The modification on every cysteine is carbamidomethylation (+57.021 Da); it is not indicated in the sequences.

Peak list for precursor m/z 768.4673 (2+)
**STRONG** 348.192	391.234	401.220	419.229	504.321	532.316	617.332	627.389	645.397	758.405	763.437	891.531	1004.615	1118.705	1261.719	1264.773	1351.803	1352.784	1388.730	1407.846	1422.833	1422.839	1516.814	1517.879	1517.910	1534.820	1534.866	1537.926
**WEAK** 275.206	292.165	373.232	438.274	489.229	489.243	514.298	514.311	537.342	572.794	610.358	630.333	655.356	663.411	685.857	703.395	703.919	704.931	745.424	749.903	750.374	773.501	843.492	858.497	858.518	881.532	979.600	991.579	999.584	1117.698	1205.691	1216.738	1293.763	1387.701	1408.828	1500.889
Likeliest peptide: LASFLLKPEVYKK
Probability correct: 99%
Mods: none; Elemental formula: C75H122N16O18; Calculated mass: 1534.9123 Da; Explained intensity: 50%; Backbone bonds with an ion: 10 of 12; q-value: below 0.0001; From protein: Hypoxanthine phosphoribosyltransferase (D1631_14705, A0A3M7LBB7); Taxon: Chryseobacterium nematophagum; Order not fixed by the main ion series: P8-E9
Annotation:
y2: 275.206
y3: 438.274
y4: 537.342
y6: 763.437
y7: 891.531
y8: 1004.615
y9: 1117.698
y10: 1264.773
y11: 1351.803
y12: 1422.833
b4: 419.229
b5: 532.316
b6: 645.397
b7: 773.501
b9: 999.584
b11: 1261.719
y6-18: 745.424
b4-18: 401.220
b5-18: 514.298
b6-18: 627.389
a4: 391.234
a5: 504.321
internal YK: 292.165
internal SFL: 348.192
internal PEVYK: 617.332
y9 iso1: 1118.705

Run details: Source organism: Chryseobacterium nematophagum. Protease: trypsin. Acquisition was done on timsTOF HT.